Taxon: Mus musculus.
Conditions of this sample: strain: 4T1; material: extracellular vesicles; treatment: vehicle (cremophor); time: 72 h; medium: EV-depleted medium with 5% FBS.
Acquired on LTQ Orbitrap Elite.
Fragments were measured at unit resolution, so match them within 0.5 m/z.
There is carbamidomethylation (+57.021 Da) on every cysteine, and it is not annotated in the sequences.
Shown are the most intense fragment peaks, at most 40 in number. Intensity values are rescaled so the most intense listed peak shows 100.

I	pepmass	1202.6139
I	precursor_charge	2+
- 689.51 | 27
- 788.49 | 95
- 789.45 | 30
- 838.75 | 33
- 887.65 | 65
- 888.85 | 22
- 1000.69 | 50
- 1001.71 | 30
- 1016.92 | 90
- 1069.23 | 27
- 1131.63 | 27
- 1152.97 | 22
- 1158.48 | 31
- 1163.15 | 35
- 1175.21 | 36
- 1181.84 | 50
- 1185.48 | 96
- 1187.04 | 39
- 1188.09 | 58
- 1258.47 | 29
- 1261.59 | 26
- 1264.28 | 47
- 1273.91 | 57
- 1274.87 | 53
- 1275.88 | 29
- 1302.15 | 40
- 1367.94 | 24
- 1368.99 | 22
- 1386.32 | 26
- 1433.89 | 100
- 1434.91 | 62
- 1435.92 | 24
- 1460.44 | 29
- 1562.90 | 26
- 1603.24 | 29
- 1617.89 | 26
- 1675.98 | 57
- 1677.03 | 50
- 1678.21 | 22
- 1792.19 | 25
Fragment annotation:
689.51: y5
788.49: y6
887.65: y7
1000.69: y8
1273.91: y10
1433.89: y11
1675.98: y13
838.75: y13^2
1016.92: y16^2
1131.63: b10
789.45: y6+i
888.85: y7+i
1001.71: y8+i
1274.87: y10+i
1434.91: y11+i
1677.03: y13+i
Possible identities:
1. VGTDIQDNKCSWLVVQCLLR - secure
Modified residues: only the fixed ones
Calculated mass: 2403.2039 Da
Mass error: +3.9 ppm
Bonds covered: 8 of 19
Protein's organism: Mus musculus
Neutral mass: 2403.213 Da
Order not fixed by the main ion series: V1-D4, I5-D7, N8-K9, S11-W12, Q16-R20